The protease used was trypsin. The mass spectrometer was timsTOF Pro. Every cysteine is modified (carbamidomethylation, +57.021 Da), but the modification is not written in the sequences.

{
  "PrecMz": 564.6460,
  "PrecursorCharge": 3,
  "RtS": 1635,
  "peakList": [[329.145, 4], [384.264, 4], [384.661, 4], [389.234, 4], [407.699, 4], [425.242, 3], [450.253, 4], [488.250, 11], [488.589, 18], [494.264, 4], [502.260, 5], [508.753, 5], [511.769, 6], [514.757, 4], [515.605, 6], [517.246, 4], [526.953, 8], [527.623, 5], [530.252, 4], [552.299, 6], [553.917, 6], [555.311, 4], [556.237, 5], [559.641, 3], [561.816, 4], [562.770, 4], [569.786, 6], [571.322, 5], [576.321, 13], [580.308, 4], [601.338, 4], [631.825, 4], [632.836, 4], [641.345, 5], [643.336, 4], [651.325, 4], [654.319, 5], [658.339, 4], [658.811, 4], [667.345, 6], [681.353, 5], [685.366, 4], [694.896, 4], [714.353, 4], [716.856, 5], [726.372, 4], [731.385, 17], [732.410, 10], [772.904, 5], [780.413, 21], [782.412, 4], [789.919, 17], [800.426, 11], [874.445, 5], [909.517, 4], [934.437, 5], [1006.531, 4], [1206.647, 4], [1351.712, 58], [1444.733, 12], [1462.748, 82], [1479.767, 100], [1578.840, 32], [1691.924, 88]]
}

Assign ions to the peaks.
{"y_12": 1479.767, "parent": 1691.924, "y_12-NH3": 1462.748, "y_11": 1351.712, "y_13": 1578.840, "y_6": 780.413, "y_13^2": 789.919, "y_12-H2O^2": 731.385, "y_9^2": 576.321, "y_13^3": 526.953, "y_11-H2O^2": 667.345, "y_4": 552.299, "y_5": 681.353, "b_10-H2O^2": 561.816, "y_3": 389.234, "y_10-H2O^2": 631.825, "b_11-H2O^2": 643.336, "int. QAE": 329.145}

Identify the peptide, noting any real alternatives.
  LVQAEKDKVEYLEK (high)